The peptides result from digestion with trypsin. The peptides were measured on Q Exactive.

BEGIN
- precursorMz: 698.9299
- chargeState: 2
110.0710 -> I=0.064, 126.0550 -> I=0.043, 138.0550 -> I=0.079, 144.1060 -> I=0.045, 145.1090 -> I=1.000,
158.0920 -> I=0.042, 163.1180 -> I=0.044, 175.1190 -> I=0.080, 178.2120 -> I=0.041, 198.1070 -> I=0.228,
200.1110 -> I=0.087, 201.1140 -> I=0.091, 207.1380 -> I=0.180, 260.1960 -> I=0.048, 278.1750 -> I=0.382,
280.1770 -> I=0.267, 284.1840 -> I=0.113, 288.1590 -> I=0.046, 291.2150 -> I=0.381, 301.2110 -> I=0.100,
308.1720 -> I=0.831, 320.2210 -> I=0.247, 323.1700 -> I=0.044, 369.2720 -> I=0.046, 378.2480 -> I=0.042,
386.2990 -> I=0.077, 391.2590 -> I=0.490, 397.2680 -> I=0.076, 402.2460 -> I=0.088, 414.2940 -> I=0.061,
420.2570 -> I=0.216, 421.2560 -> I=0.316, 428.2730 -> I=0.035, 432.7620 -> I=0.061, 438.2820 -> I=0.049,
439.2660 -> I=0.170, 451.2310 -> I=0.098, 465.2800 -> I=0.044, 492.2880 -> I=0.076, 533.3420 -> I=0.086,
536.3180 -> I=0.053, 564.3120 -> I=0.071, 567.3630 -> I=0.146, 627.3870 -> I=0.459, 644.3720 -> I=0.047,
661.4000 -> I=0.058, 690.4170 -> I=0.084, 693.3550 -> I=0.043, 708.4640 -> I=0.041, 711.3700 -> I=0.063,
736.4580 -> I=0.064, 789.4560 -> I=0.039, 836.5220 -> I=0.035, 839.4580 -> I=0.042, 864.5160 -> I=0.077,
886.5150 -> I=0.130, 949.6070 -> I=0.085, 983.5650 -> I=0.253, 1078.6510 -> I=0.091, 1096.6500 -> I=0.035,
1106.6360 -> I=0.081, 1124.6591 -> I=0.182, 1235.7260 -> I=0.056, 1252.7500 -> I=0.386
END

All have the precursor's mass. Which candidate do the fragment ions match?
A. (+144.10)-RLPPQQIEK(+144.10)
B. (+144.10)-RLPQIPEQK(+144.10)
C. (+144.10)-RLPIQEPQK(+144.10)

Option A.

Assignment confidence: confident, 99%
Peak annotations:
tag ion 145.11
y1 291.22
b1 301.21
internal PPQ 323.17
a2 386.30
b2-NH3 397.27
y2-H2O 402.25
b2 414.29
y2 420.26
b6²⁺ 432.76
internal PPQQ 451.23
y7²⁺ 492.29
y3 533.34
internal PPQQI 564.31
y4-NH3 644.37
y4 661.40
precursor-NH3²⁺ 690.42
internal PPQQIE 693.36
a5 708.46
b5 736.46
y5 789.46
a6 836.52
b6 864.52
y6 886.52
y7 983.57
a8 1078.65
y8 1096.65
b8 1106.64